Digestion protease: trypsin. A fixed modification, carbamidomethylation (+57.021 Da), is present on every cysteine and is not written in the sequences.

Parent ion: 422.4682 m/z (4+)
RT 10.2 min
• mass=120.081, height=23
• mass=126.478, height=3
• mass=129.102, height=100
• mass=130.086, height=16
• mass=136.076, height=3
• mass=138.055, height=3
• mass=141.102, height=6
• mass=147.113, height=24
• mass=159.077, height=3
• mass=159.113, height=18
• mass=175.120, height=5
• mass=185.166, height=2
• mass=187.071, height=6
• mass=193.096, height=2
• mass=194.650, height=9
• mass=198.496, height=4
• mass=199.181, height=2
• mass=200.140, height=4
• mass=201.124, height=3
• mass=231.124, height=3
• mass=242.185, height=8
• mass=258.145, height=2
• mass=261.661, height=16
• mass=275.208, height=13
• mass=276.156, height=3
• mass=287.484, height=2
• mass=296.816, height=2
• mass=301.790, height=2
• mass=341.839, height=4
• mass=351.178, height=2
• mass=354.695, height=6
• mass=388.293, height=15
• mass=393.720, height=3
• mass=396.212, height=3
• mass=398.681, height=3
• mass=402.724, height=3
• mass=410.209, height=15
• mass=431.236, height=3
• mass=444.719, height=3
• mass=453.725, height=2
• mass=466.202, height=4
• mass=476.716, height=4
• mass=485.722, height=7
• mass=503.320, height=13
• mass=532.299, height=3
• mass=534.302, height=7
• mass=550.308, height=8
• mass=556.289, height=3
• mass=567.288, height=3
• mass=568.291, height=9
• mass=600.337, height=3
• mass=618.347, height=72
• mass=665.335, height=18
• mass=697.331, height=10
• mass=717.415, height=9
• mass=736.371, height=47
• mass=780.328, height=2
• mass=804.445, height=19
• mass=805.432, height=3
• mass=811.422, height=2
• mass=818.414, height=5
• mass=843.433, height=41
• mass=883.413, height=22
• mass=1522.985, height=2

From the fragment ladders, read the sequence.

Precursor m/z = 422.4682, charge = 4+, neutral mass = 1685.844 Da.

For the y series, read from the C-terminus and start from water plus a proton (19.018):
y1 147.113: +128.095 = K
y2 275.208: +128.095 = K
y3 388.293: +113.085 = L/I
y4 503.320: +115.027 = D
y5 618.347: +115.027 = D
y6 717.415: +99.068 = V
y7 804.445: +87.030 = S
MH+ - last y ion: 882.41 = a stretch of undetermined residues

b ladder (N-terminus first), start = proton (1.007):
b2 200.140: +199.133 = a gap that could be A + K
b(n) 550.308: +350.168 = a stretch of undetermined residues
b(n) 665.335: +115.027 = D
b(n) 736.371: +71.036 = A
b(n) 883.413: +147.042 = M(+15.99)

Partial sequence: [199.133][350.168]DAM[Oxidation]SVDDLKK. L is written for L/I.

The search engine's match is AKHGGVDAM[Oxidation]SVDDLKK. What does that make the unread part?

AK accounts for the 199.133 gap (calc. 199.132).
HGGV accounts for the 350.168 gap (calc. 350.170).
The peptide's calculated mass is 1685.841 Da.

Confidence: firm, 99%
Assigned peaks: 147.113 y1, 275.208 y2, 388.293 y3, 194.650 y3++, 503.320 y4, 618.347 y5, 717.415 y6, 804.445 y7, 402.724 y7++, 200.140 b2, 550.308 b6, 665.335 b7, 736.371 b8, 883.413 b9, 485.722 b10++, 129.102 y1-H2O, 130.086 y1-NH3, 600.337 y5-H2O, 393.720 y7-H2O++, 532.299 b6-H2O, 476.716 b10-H2O++, 159.077 internal DA-CO, 187.071 internal DA, 242.185 internal LK, 351.178 internal HGGV